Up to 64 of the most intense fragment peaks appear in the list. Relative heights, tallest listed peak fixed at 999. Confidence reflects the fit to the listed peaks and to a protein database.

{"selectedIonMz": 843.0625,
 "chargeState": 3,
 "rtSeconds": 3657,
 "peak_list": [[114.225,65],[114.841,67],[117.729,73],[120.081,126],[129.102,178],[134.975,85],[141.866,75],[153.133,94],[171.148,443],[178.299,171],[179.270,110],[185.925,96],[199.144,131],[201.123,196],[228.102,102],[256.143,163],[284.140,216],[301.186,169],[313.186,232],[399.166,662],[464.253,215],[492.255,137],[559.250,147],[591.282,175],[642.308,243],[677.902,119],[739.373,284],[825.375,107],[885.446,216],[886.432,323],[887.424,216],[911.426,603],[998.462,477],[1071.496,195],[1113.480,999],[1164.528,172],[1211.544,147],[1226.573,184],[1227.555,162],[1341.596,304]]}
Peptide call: QALKEFGEPWDLN(deam)SGDGAFYGPK
Match confidence: 90%
Modifications: deamidation on N13; Formula: C116H163N27O37; Monoisotopic mass: 2526.1703 Da; Share of listed intensity explained: 66%; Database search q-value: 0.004; Protein's organism: Homo sapiens
Peak identities: Imm-F at 120.081 | y1-H2O at 129.102 | internal PW-CO at 256.143 | internal PW at 284.140 | y3 at 301.186 | b3 at 313.186 | internal PWD at 399.166 | y4 at 464.253 | b9-NH3++ at 492.255 | b11-H2O++ at 642.308 | y7 at 739.373 | b8-H2O at 885.446 | b8-NH3 at 886.432 | y9 at 911.426 | y10 at 998.462 | y11 at 1113.480 | y21++ at 1164.528 | y12 at 1226.573 | y13 at 1341.596

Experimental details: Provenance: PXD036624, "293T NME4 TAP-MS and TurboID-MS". The sample was sourced from Homo sapiens. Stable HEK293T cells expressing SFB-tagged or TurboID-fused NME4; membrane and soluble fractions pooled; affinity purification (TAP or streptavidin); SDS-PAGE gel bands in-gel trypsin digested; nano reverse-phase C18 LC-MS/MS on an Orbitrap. The enzyme used for digestion was trypsin. Mass spectrometer: Q Exactive HF. Fragmentation method: HCD.